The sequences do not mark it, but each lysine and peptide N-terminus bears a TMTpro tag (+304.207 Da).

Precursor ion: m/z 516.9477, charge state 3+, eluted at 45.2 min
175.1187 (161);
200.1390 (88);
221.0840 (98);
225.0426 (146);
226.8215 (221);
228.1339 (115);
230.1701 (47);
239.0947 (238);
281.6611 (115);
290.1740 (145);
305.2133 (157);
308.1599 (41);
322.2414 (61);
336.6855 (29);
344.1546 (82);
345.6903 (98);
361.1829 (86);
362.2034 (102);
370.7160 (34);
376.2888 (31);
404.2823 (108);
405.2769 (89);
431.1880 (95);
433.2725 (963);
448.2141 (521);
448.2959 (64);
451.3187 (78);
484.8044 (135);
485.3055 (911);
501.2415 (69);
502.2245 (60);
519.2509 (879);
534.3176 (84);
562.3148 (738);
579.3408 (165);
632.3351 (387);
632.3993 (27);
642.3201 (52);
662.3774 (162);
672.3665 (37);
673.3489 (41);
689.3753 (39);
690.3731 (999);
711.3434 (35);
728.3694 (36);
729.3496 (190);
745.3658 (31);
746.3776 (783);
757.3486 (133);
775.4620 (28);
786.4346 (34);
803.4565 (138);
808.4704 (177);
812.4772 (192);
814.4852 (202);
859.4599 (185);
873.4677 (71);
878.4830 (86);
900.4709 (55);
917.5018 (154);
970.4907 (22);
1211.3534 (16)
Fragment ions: 175.12: y1+, 200.14: int. IN-CO, 228.13: int. IN, 305.21: whole tag, 308.16: y6-NH3++, 344.15: y3-NH3+, 361.18: y3+, 405.28: a1+, 431.19: y4-NH3+, 433.27: b1+, 448.21: y4+, 501.24: y5-H2O+, 502.22: y5-NH3+, 519.25: y5+, 534.32: a2+, 562.31: b2+, 632.34: y6+, 662.38: a3+, 672.37: b3-H2O+, 673.35: b3-NH3+, 690.37: b3+, 728.37: y7-H2O+, 729.35: y7-NH3+, 746.38: y7+, 775.46: a4+, 786.43: b4-NH3+, 803.46: b4+, 859.46: y8+, 900.47: b5-NH3+, 917.50: b5+, 970.49: y9-NH3+
What it could be:
#1 QEQINLASGER [99%]
Mods: only the fixed ones | Molecular formula: C58[13C]7H110N18[15N]2O23 | Precursor error: -1.0 ppm | Explained intensity: 66% | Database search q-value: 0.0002 | Organism: Bdellovibrio bacteriovorus

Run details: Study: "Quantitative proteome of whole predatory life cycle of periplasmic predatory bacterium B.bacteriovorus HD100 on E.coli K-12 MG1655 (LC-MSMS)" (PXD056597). The biological material was derived from Bdellovibrio bacteriovorus HD100. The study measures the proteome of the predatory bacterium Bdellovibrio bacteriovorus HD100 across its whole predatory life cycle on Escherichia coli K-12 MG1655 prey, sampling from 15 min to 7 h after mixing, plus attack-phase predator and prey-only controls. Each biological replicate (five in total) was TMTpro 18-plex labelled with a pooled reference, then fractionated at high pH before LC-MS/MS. Digestion enzyme: trypsin. Mass spectrometer used: Orbitrap Fusion Lumos.